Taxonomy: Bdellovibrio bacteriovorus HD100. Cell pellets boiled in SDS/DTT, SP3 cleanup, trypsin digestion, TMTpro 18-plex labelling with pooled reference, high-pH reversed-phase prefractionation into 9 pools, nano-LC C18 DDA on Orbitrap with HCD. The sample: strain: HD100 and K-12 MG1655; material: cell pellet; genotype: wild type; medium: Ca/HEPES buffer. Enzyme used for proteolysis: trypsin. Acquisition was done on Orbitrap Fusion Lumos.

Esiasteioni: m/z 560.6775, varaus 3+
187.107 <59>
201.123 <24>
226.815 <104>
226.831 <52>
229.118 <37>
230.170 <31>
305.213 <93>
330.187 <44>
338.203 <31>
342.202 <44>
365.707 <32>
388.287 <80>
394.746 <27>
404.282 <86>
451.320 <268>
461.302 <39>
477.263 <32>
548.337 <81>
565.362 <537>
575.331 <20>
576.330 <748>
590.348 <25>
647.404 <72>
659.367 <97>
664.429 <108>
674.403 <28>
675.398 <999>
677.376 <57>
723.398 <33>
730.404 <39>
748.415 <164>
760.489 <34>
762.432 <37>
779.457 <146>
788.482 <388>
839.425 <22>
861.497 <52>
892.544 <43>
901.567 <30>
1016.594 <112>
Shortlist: {"(+304.21)-VGDVILDVNK(+304.21)": 0.99}
Mods: a TMTpro tag on the N-terminus and a TMTpro tag on K10
Theoretical neutral mass: 1679.0115 Da
Precursor error: -0.5 ppm
Matched intensity: 79%
Source protein: Probable periplasmic serine endoprotease DegP-like (algY, Q6MJH7)
Residues whose order the peaks leave open: none
Explained peaks:
y1: 451.320
y2: 565.362
y3: 664.429
y4: 779.457
y5: 892.544
b1: 404.282
b2: 461.302
b3: 576.330
b4: 675.398
b5: 788.482
b6: 901.567
b7: 1016.594
y3-NH3: 647.404
y4-NH3: 762.432
a3: 548.337
a5: 760.489
int. LD-CO: 201.123
int. LD: 229.118
int. ILD: 342.202
intact tag: 305.213